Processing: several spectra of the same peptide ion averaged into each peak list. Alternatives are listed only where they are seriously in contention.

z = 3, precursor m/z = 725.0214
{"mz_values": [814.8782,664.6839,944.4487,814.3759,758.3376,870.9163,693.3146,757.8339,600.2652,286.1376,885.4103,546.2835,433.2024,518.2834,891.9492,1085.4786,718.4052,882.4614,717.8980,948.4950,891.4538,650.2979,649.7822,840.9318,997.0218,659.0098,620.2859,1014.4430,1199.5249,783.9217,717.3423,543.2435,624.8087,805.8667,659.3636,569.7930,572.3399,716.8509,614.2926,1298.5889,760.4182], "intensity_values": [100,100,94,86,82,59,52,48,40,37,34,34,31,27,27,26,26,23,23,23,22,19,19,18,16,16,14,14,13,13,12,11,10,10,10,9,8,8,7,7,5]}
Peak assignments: 620.2859 -> y4, 814.3759 -> y6 +GH, 885.4103 -> y7 +A, 1014.4430 -> y8 +E, 1085.4786 -> y9 +A, 543.2435 -> y9++, 1199.5249 -> y10 +N, 600.2652 -> y10++, 1298.5889 -> y11 +V, 693.3146 -> y12++ +S, 757.8339 -> y13++ +E, 870.9163 -> y15++ +LL, 944.4487 -> y16++ +F, 286.1376 -> b3 +DGI, 433.2024 -> b4 +F, 546.2835 -> b5 +L, 659.3636 -> b6 +L, 805.8667 -> y14-NH3++, 518.2834 -> a5, 758.3376 -> y13++ M+1
Potential peptides:
* DGIFLLESVNAEAGHC[+57.0215]VWR 99%
Modifications: carbamidomethylation on C16
Formula: C96H145N27O29S
Bond coverage: 12 of 18
Stretches of unproven order: D1-I3, G14-H15, C16-R19

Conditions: The specimen is from Zea mays. Fragment ions were generated by CID.